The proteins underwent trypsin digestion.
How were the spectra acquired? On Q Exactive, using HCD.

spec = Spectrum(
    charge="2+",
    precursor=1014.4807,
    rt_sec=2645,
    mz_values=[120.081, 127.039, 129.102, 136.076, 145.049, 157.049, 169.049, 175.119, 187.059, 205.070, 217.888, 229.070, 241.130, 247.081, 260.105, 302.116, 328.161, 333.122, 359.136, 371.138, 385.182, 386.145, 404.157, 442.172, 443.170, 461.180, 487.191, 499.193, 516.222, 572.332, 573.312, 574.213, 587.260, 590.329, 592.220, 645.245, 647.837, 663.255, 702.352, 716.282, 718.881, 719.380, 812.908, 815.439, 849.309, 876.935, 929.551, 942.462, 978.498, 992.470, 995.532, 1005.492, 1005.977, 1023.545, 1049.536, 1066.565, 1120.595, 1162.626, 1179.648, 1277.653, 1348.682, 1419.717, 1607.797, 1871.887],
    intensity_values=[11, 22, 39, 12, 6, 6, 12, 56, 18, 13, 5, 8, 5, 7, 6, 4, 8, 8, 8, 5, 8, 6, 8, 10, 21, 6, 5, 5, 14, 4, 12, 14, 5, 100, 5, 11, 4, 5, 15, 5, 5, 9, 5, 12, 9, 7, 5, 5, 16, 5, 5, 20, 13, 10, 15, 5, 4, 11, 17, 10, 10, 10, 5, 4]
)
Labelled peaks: 175.119 (y1), 590.329 (y5), 719.380 (y6), 995.532 (y8), 1066.565 (y9), 1179.648 (y10), 647.837 (y11^2), 718.881 (y13^2), 812.908 (y15^2), 876.935 (y17^2), 942.462 (y18^2), 333.122 (b4), 404.157 (b5), 461.180 (b6), 592.220 (b7), 663.255 (b8), 849.309 (b10), 572.332 (y5-18), 573.312 (y5-17), 702.352 (y6-17), 815.439 (y7-17), 978.498 (y8-17), 1049.536 (y9-17), 1162.626 (y10-17), 1277.653 (y11-17), 1348.682 (y12-17), 1419.717 (y13-17), 1607.797 (y15-17), 386.145 (b5-18), 443.170 (b6-18), 574.213 (b7-18), 645.245 (b8-18), 716.282 (b9-18), 1005.492 (p-18^2), 1005.977 (p-17^2), 260.105 (int(MGA)), 136.076 (imm(Y))
Match: SGMGAGMAADLAYIESATRR
Conf.: high, 99%
Intensity explained: 66%
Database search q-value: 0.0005
Residues the ladder does not order: S1-G2, Y13-I14, S16-R19